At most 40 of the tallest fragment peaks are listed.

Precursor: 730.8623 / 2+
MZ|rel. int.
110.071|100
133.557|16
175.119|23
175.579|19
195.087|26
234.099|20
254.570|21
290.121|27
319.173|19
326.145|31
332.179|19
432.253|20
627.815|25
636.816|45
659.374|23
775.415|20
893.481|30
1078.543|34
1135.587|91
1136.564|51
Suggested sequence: STHGGQSFGGLISGR (confidence 0.99)
Elemental formula: C61H97N21O21
Precursor neutral mass: 1459.710 Da
Order not shown by the fragments: S1-T2, G5-Q6, S7-F8, G9-L11, S13-G14
Explained peaks:
110.071  imm(H)
1135.587  y12
636.816  y13++
1078.543  y11
326.145  b3
893.481  y9
195.087  internal HG
627.815  y13-H2O++
175.119  y1
659.374  y7
432.253  y4
319.173  y3

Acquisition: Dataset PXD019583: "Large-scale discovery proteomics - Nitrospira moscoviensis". Derived from Nitrospira moscoviensis. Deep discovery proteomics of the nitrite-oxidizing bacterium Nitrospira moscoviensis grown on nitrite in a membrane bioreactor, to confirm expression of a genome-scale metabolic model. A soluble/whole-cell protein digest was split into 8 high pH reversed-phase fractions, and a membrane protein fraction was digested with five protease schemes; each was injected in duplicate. Conditions of this sample: run type: fraction series; strain: M-1; genome: NZ_CP011801.1; material: cells; medium: NOB mineral salts medium with nitrite; setting: membrane bioreactor, steady state; extract: soluble protein fraction, high pH reversed-phase fractionated; fraction: high pH fraction 5. Proteolysis: trypsin. Tandem mass spectra were obtained on Q Exactive.